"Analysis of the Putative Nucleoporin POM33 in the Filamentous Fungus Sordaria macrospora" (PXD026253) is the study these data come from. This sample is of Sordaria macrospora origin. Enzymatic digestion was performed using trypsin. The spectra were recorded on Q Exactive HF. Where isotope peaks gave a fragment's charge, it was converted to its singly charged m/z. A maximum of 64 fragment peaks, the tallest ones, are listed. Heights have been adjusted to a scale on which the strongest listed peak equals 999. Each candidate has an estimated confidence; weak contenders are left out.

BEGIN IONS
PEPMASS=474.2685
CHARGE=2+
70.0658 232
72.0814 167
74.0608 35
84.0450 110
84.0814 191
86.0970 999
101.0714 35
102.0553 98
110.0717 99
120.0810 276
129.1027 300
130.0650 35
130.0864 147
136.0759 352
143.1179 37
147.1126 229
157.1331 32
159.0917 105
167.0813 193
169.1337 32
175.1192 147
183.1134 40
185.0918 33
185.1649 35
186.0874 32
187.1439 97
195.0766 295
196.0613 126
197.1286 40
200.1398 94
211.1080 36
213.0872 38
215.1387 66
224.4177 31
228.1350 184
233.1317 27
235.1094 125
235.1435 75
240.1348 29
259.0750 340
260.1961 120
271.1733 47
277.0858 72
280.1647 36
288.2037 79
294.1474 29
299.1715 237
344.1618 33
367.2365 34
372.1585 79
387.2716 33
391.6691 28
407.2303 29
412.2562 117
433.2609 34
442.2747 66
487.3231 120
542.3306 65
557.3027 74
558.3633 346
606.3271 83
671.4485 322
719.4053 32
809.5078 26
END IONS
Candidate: EM(ox)IANLLK
Estimated confidence: 0.90
Elemental formula: C41H74N10O13S | Calculated monoisotopic mass: 946.5158 Da | Share of listed intensity explained: 51% | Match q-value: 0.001 | From protein: C-8 sterol isomerase (SMACR_04431, A0A8S9A3E8) | Location: 239-246 | Organism: Sordaria macrospora | Neutral mass: 946.522 Da | Residues the ladder does not order: E1-M2, N5-L6
Matched peaks:
84.0450  imm E-H2O
84.0814  imm K-NH3
86.0970  imm L/I
102.0553  a1
129.1027  y1-H2O
130.0864  y1-NH3
147.1126  y1
213.0872  b2-CH4SO
259.0750  b2-H2O
260.1961  y2
271.1733  y5-NH3^2+
277.0858  b2
299.1715  internal IAN
372.1585  b3-H2O
412.2562  internal IANL
487.3231  y4
558.3633  y5
671.4485  y6